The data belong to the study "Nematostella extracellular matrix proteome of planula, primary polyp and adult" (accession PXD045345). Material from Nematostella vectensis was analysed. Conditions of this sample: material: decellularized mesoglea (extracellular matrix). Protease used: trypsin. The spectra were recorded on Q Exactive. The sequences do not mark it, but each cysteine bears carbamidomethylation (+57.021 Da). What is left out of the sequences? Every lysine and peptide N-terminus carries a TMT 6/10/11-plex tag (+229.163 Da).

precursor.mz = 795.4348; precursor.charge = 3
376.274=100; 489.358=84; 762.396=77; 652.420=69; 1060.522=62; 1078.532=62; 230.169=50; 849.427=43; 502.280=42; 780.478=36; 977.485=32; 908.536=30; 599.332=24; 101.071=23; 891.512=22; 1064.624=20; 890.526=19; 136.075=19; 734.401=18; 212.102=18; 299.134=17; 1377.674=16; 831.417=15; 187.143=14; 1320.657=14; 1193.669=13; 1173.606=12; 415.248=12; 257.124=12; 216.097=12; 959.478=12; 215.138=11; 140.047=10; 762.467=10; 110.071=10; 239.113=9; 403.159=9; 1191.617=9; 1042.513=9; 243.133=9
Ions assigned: [(376.274, "y1+ +K"), (489.358, "y2+ +L"), (652.420, "y3+ +Y"), (780.478, "y4+ +Q"), (908.536, "y5+ +Q"), (1064.624, "y7+ +GV"), (1193.669, "y8+ +E"), (415.248, "b2+ +AN"), (502.280, "b3+ +S"), (599.332, "b4+ +P"), (762.396, "b5+ +Y"), (849.427, "b6+ +S"), (977.485, "b7+ +Q"), (1078.532, "b8+ +T"), (1191.617, "b9+ +L"), (1320.657, "b10+ +E"), (1377.674, "b11+ +G"), (762.467, "y4-H2O+"), (891.512, "y5-NH3+"), (831.417, "b6-H2O+"), (959.478, "b7-H2O+"), (1060.522, "b8-H2O+"), (1173.606, "b9-H2O+"), (734.401, "a5+"), (187.143, "int. TL-CO"), (215.138, "int. TL"), (216.097, "int. SQ"), (243.133, "int. LE"), (257.124, "int. QQ"), (299.134, "int. NSP"), (101.071, "imm(Q)"), (136.075, "imm(Y)"), (230.169, "tag ion")]
Best hit: ANSPYSQTLEGVQQYLK (0.99)
Modified residues: only the fixed ones
Formula: C101[13C]8H172N24[15N]2O33
Theoretical neutral mass: 2383.2789 Da
Matched intensity: 92%
Cleavages seen: 15 of 16
Protein match: GH18 domain-containing protein (NEMVEDRAFT_v1g171613, A7SKK4)
Residues whose order the peaks leave open: A1-N2